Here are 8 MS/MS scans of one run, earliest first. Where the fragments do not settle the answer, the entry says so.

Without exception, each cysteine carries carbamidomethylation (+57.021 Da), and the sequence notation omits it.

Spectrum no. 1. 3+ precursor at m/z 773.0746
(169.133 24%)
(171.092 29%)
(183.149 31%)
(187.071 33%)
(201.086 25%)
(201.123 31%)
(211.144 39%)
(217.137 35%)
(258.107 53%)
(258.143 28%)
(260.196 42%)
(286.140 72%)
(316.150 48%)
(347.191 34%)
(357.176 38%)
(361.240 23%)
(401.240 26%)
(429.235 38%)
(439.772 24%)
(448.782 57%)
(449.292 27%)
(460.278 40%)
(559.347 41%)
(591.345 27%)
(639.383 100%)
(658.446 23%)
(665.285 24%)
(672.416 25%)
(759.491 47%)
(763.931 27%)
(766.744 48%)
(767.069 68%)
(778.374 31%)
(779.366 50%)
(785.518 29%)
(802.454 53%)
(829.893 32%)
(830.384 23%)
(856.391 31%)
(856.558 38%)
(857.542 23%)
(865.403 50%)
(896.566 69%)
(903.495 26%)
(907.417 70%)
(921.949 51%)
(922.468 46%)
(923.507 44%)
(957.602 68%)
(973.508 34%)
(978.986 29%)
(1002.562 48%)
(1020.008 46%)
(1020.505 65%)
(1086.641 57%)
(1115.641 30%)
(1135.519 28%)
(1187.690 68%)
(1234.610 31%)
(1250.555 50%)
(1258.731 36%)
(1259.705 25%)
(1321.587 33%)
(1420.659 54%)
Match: RYSEELELDDAVHTAILTLK as its M+1 isotope
Confidence: 99%
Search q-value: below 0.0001
Organism: Psylliodes chrysocephalus
Fragment assignments: 286.140 internal-DAV, 907.417 b7, 896.566 y8, 767.069 prec-NH3³⁺, 1020.505 b8, 448.782 y8²⁺, 1420.659 b12, 921.949 b16²⁺, 779.366 b13²⁺, 865.403 b15²⁺, 1250.555 b10, 766.744 prec-H2O³⁺, 759.491 y7, 1020.008 b18-H2O²⁺, 260.196 y2, 1321.587 b11, 187.071 internal-DA, 829.893 b14²⁺, 778.374 b6, 856.391 b15-H2O²⁺, 1135.519 b9, 591.345 y11²⁺, 665.285 b5, 439.772 y8-H2O²⁺, 361.240 y3, 658.446 y6

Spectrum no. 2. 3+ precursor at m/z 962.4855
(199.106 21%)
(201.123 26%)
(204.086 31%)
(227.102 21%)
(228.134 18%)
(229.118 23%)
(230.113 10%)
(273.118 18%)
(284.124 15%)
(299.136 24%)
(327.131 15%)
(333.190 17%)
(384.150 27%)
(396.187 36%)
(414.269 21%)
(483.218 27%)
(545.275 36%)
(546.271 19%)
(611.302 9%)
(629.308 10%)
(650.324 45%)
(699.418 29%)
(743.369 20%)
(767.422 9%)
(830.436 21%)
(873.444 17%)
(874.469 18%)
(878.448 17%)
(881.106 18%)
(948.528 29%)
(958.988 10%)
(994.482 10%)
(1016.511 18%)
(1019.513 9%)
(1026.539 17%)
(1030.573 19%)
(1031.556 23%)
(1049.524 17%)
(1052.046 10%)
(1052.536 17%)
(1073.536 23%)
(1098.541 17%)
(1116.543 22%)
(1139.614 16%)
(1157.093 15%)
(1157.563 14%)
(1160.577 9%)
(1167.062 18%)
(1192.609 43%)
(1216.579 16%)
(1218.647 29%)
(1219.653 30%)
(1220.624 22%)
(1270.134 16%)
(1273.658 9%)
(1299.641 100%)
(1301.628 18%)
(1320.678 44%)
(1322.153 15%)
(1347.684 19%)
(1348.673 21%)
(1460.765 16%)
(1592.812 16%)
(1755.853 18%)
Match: GATGNVATEDLVYMLEGMGVNTGVDLKK as its M+3 isotope
Confidence: 60%
Next best: something else, probability 40%
Fragment assignments: 1219.653 y12+i, 1218.647 y12, 483.218 b6-NH3, 384.150 b5-NH3, 1347.684 y13, 1030.573 y10, 1460.765 y14, 230.113 b3

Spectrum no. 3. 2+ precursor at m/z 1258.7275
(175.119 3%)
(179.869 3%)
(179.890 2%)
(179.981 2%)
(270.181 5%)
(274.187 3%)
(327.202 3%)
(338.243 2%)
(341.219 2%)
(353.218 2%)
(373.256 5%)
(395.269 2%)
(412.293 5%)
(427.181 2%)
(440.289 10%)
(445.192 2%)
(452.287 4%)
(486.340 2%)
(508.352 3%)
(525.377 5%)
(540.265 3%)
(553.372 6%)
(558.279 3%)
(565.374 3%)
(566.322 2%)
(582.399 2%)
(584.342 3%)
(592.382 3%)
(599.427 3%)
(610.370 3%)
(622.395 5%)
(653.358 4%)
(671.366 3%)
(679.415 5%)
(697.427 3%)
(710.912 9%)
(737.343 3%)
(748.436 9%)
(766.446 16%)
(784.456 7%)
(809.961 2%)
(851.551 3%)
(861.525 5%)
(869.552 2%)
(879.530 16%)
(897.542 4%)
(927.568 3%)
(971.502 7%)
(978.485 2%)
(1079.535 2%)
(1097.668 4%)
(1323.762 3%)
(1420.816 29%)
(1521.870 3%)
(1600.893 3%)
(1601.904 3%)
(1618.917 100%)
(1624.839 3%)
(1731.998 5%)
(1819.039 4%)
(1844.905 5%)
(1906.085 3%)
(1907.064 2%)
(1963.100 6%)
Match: IGVLGLGSSIPTPPEGIQAELIVVR as its M+1 isotope
Confidence: 99%
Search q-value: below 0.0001
Organism: Psylliodes chrysocephalus
Fragment assignments: 1618.917 y15, 1420.816 y13, 766.446 b9-H2O, 879.530 b10-H2O, 440.289 b5, 710.912 y13²⁺, 784.456 b9, 553.372 b6, 1963.100 y19, 1731.998 y16, 412.293 a5, 525.377 a6, 270.181 b3, 373.256 y3, 679.415 b8-H2O, 1819.039 y17, 897.542 b10, 1097.668 y10, 697.427 b8, 327.202 internal-GVLG, 175.119 y1, 1601.904 y15-NH3, 1521.870 y14, 1323.762 y12, 1600.893 y15-H2O, 927.568 y8, 274.187 y2, 599.427 y5, 592.382 b7-H2O, 809.961 y15²⁺, 582.399 y5-NH3, 341.219 internal-LGLG, 486.340 y4, 869.552 a10

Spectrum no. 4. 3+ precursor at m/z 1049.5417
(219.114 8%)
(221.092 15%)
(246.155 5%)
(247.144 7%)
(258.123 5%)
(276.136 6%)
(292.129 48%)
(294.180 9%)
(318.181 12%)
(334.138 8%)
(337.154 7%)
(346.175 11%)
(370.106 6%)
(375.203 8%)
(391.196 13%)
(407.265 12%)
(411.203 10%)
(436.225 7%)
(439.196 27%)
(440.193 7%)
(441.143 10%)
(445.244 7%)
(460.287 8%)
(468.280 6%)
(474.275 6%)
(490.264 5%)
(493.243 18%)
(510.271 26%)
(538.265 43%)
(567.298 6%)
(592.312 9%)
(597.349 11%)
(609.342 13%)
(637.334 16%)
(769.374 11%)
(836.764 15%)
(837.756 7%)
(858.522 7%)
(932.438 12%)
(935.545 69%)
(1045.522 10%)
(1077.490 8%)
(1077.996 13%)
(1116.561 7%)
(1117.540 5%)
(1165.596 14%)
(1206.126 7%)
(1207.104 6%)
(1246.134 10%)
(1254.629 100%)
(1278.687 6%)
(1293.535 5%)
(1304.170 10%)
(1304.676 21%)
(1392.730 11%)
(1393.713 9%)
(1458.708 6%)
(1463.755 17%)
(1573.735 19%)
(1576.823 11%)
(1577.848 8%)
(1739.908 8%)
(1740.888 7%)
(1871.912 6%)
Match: GYAFVVPPVLCAMYLANIDDPQLHTIAR as its M+2 isotope
Confidence: 99%
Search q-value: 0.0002
Organism: Psylliodes chrysocephalus
Fragment assignments: 1254.629 y22²⁺, 935.545 y8, 292.129 b3, 538.265 b5, 439.196 b4, 510.271 a5, 1304.676 y23²⁺+i, 1463.755 y13, 637.334 b6, 221.092 b2, 1165.596 y10, 609.342 a6, 407.265 internal-PPVL, 318.181 internal-AFV, 1576.823 y14, 1392.730 y12, 597.349 y5, 1246.134 y22-NH3²⁺, 1304.170 y23²⁺, 411.203 a4, 294.180 internal-VPP, 1393.713 b25²⁺, 1739.908 y15, 219.114 internal-AF, 460.287 y4, 247.144 internal-FV, 1206.126 y21²⁺, 468.280 y8²⁺, 1278.687 y11, 567.298 internal-PPVLC, 246.155 y2

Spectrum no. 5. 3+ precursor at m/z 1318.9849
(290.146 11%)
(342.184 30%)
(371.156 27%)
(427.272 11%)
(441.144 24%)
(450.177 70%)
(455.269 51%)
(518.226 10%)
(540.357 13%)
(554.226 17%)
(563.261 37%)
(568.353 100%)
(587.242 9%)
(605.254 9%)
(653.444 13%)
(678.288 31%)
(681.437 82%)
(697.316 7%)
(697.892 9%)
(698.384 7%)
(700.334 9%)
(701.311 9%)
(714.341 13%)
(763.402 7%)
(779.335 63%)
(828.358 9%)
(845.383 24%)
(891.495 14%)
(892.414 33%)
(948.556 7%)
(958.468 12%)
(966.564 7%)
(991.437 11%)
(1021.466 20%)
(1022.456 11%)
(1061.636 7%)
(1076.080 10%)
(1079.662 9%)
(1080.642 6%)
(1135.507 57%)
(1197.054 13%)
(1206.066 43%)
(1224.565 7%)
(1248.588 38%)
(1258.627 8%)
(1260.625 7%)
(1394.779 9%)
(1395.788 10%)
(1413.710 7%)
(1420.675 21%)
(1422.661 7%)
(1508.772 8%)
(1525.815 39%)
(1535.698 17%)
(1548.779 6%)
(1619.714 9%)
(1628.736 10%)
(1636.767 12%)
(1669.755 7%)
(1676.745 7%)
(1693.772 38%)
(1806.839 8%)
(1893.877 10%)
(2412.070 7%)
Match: IPMILIPSTISNNM(+15.99)PGTDFSLGTDTALNEITDICDR as its M+3 isotope
Confidence: 70%
Next best: IPMILIPSTISNNMP(+15.99)GTDFSLGTDTALNEITDICDR as its M+3 isotope, probability 15%; something else, probability 15%
The doubt is over which residue is modified.
Organism: Psylliodes chrysocephalus
Fragment assignments for the leading candidate: 568.353 b5, 681.437 b6, 450.177 y3, 779.335 y6, 1135.507 y9, 455.269 b4, 1206.066 y22²⁺, 1248.588 y10, 1693.772 y15, 563.261 y4, 892.414 y7, 678.288 y5, 342.184 b3, 371.156 internal-PGTD, 1420.675 y12, 1021.466 y8, 1535.698 y13, 653.444 a6, 1197.054 y22-H2O²⁺, 540.357 a5, 290.146 y2, 427.272 a4, 518.226 internal-PGTDF, 1893.877 y17, 1395.788 b13+i, 1394.779 b13, 1079.662 b10, 605.254 internal-PGTDFS, 1619.714 y14-NH3, 1806.839 y16, 1676.745 y15-NH3, 966.564 b9, 1061.636 b10-H2O, 948.556 b9-H2O

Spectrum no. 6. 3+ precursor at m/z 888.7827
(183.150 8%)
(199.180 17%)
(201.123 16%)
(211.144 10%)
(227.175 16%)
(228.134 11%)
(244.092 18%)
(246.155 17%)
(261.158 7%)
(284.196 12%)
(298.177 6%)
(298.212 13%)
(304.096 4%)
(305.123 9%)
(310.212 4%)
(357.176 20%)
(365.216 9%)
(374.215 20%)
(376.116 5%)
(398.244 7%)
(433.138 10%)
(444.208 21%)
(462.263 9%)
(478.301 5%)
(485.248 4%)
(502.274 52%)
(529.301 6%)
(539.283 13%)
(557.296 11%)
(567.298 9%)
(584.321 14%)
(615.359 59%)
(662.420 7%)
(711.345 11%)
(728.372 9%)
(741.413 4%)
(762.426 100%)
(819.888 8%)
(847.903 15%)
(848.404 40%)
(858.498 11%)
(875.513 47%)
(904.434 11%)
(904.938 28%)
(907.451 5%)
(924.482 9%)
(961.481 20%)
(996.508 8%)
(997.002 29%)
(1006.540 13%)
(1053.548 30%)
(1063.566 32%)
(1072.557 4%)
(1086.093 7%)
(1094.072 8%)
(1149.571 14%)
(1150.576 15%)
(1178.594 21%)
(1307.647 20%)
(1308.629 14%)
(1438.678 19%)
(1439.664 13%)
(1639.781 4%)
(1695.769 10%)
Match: GIINWGSPVTSIMEDGMLFIQQAR as its M+1 isotope
Confidence: 99%
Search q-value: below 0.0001
Organism: Psylliodes chrysocephalus
Fragment assignments: 762.426 y6, 615.359 y5, 502.274 y4, 875.513 y7, 1063.566 y9, 1178.594 y10, 374.215 y3, 1307.647 y11, 1438.678 y12, 246.155 y2, 199.180 internal-II-CO, 201.123 internal-VT, 227.175 internal-II, 584.321 b5, 1006.540 y8, 284.196 b3, 228.134 internal-IN, 711.345 b7-NH3, 858.498 y7-NH3, 433.138 internal-MEDG, 728.372 b7, 924.482 b9, 567.298 b5-NH3, 819.888 y14²⁺, 261.158 internal-LF, 398.244 b4, 298.177 internal-PVT, 907.451 b9-NH3, 376.116 internal-MED, 1639.781 b16-H2O, 304.096 internal-DGM, 485.248 y4-NH3

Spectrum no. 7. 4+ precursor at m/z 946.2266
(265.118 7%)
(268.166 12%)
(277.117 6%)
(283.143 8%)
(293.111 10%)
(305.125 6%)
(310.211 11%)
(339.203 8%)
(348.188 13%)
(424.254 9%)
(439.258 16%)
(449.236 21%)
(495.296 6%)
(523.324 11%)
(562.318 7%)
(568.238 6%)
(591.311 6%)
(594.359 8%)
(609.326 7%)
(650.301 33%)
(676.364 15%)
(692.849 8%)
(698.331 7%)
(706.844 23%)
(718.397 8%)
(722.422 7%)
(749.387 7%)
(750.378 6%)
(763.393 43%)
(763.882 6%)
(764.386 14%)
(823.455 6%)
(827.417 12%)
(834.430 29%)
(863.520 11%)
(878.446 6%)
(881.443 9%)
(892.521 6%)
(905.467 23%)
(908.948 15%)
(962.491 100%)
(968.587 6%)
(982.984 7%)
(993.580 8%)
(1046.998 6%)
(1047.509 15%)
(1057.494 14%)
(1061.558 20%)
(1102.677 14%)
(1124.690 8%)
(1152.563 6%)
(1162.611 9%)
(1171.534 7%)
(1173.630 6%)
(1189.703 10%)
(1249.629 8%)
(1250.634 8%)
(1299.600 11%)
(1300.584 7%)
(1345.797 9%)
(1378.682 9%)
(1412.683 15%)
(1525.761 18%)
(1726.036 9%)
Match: YEAESIGHAVNQLIQYFEPLVESTVGAASNLTNSK as its M+2 isotope
Confidence: 99%
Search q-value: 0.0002
Organism: Psylliodes chrysocephalus
Fragment assignments: 962.491 y10, 763.393 y7, 650.301 b12²⁺, 834.430 y8, 905.467 y9, 706.844 b13²⁺, 449.236 y4, 1061.558 y11, 1525.761 b14, 439.258 internal-EPLV, 908.948 b16²⁺, 1412.683 b13, 676.364 y6, 1057.494 b10, 348.188 y3, 827.417 b15²⁺, 1299.600 b12, 310.211 internal-PLV, 293.111 b2, 1378.682 y14, 1162.611 y12, 1250.634 y13+i, 1249.629 y13, 562.318 y5, 698.331 b13-NH3²⁺, 265.118 a2, 1171.534 b11, 1046.998 b18²⁺, 568.238 internal-QYFE, 277.117 internal-FE

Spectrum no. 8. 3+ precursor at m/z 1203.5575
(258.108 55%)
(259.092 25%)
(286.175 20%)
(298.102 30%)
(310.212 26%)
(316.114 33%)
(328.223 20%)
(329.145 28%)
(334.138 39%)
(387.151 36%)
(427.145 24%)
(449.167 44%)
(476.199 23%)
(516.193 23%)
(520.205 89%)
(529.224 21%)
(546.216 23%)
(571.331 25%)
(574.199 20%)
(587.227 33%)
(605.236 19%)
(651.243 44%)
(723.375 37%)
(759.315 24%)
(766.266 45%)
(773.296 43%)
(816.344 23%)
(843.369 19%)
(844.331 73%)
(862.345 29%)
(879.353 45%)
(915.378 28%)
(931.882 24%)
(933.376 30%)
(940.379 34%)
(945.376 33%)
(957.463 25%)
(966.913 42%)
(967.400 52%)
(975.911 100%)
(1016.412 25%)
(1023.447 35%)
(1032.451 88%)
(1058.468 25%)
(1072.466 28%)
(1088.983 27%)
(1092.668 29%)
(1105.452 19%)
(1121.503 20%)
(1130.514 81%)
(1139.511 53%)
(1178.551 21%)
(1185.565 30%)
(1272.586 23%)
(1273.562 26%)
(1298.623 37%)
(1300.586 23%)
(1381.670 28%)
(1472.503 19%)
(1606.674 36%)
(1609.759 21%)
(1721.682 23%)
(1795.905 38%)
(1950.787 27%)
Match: DAFDAMDIDDNNRIDTGALITLLTAAQEEEGEAA
Confidence: 99%
Error: +1.0 ppm
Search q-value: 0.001
Organism: Psylliodes chrysocephalus
Fragment assignments: 975.911 b18²⁺, 520.205 b5, 1032.451 b19²⁺, 1130.514 b21-H2O²⁺, 844.331 y8-H2O, 258.108 internal-QE, 1139.511 b21²⁺, 967.400 b18-NH3²⁺, 766.266 b7, 879.353 b8, 449.167 b4, 651.243 b6, 966.913 b18-H2O²⁺, 334.138 b3, 387.151 internal-QEE, 1606.674 b14, 1023.447 b19-H2O²⁺, 940.379 b17²⁺, 316.114 internal-EEG, 587.227 y6-H2O, 933.376 y9, 298.102 internal-EEG-H2O, 862.345 y8, 915.378 y9-H2O, 329.145 y4-H2O, 1950.787 b18, 1088.983 b20²⁺, 310.212 internal-LIT-H2O, 259.092 internal-EE, 931.882 b17-NH3²⁺, 1721.682 b15, 476.199 y5, 516.193 internal-QEEE, 286.175 internal-LTA, 328.223 internal-LIT, 605.236 y6, 1105.452 y11

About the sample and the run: The biological source of the sample is Psylliodes chrysocephalus. Recorded for this sample: material: whole body, adult females (pool of 4). The proteins were cleaved with trypsin. Recorded with HCD fragmentation (instrument: Q Exactive).